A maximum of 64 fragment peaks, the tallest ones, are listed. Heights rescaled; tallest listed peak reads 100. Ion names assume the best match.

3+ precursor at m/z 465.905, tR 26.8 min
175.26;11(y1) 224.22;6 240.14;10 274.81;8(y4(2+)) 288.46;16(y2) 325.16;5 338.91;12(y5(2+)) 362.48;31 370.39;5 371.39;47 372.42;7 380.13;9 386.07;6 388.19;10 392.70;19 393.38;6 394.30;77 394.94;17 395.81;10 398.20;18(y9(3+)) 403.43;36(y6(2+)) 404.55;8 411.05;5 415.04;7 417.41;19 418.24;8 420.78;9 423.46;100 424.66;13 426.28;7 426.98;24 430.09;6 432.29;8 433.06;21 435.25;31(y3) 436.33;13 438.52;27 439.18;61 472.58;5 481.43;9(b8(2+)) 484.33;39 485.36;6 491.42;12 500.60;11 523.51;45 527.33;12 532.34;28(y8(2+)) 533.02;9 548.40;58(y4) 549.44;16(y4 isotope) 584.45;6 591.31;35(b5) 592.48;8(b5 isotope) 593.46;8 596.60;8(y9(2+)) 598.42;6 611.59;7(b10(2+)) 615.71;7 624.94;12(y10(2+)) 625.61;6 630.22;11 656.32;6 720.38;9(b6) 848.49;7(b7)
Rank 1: M(+15.99)GKEEEKLM(+15.99)IR
Probability correct: 99%
Modified residues: oxidation on M1 and oxidation on M9
Formula: C57H102N16O20S2
Monoisotopic mass: 1394.6898 Da
Bond coverage: 9 of 10
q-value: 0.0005
Protein's organism: Mus musculus
Precursor neutral mass: 1394.693 Da
Stretches of unproven order: none

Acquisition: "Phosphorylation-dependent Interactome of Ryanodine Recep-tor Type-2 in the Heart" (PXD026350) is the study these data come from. Sample source (organism): Mus musculus. Conditions of this sample: material: heart ventricle lysate; treatment: anti-RyR2 antibody. Digestion of the proteins employed trypsin. For these measurements the instrument was LTQ Orbitrap Discovery and fragmentation was done by CID. Expect fragment mass errors of up to 0.5 m/z.